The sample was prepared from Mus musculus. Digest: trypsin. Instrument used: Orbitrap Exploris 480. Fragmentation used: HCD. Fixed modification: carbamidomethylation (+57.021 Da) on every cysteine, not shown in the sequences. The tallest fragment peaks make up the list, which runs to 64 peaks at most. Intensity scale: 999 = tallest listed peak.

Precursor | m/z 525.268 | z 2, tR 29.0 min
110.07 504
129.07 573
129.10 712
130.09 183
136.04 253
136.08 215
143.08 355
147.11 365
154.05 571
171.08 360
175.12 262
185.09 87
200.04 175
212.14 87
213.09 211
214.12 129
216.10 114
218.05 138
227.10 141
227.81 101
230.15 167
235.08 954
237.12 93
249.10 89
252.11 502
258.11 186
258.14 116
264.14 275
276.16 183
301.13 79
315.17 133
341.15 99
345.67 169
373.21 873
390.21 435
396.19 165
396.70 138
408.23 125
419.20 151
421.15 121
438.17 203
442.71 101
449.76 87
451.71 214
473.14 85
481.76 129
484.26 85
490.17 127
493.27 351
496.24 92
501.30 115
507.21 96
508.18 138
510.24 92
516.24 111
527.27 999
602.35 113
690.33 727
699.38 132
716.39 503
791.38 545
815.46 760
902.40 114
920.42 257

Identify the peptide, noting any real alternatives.
SM[Oxidation]VNTKPEK - 99%

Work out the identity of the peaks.
y1-H2O at 129.10, y1-NH3 at 130.09, y1 at 147.11, b2-CH4SO at 171.08, b2 at 235.08, y2-H2O at 258.14, y2 at 276.16, VNT internal at 315.17, y3 at 373.21, y7²⁺ at 408.23, y8-CH4SO²⁺ at 449.76, y8²⁺ at 481.76, prec-CH4SO²⁺ at 493.27, y4 at 501.30, y5 at 602.35, y6-NH3 at 699.38, y6 at 716.39, y7 at 815.46
Likely also present: GAETYHNTR, charge 2, m/z 524.74; its peaks: b2 at 129.07, y1 at 175.12, b3 at 258.11, y3 at 390.21, y4 at 527.27, y5 at 690.33, y6 at 791.38, y7 at 920.42